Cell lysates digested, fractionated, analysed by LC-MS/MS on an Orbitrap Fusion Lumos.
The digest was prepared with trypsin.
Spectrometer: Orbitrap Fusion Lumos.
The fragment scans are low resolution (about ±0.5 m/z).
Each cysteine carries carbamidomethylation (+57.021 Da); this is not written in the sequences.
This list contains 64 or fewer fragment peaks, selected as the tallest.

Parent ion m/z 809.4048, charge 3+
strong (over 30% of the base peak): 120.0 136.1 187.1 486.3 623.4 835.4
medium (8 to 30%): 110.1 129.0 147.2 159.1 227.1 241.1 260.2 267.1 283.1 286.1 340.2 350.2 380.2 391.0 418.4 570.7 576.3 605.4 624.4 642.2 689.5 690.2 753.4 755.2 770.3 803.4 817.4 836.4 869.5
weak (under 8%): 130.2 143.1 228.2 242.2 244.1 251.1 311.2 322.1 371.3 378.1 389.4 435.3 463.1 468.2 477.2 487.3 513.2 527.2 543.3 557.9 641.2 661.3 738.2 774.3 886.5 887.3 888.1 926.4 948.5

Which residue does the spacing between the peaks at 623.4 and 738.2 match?
The gap comes to 114.8. The residue that fits is aspartate (D), residue mass 115.0.

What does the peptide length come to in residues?
20 residues.

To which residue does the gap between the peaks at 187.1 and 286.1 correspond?
They sit 99.0 apart, and that matches valine (V) (residue mass 99.1).

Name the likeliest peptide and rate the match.
1. DAVQDFLHEIYFLPDHPELK [99%]

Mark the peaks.
m/z 110.1: imm. H
m/z 120.0: imm. F
m/z 129.0: y1-H2O
m/z 136.1: imm. Y
m/z 147.2: y1
m/z 159.1: a2
m/z 187.1: b2
m/z 260.2: y2
m/z 286.1: b3
m/z 371.3: y3-H2O
m/z 389.4: y3
m/z 418.4: y7++
m/z 468.2: y4-H2O
m/z 486.3: y4
m/z 487.3: y4 isotope
m/z 576.3: b10-NH3++ or b10-H2O++
m/z 605.4: y5-H2O
m/z 623.4: y5
m/z 624.4: y5 isotope
m/z 738.2: y6
m/z 803.4: precursor-H2O+++
m/z 817.4: y7-H2O
m/z 835.4: y7
m/z 836.4: y7 isotope
m/z 926.4: b8
m/z 948.5: y8

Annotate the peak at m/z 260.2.
m/z 260.2 is assigned as y2, that is, the last 2 residues (LK), charge 1+.

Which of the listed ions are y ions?
y1, y2, y3, y4, y5, y6, y7 and y8.

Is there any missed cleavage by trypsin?
Zero.

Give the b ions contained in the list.
b2, b3 and b8.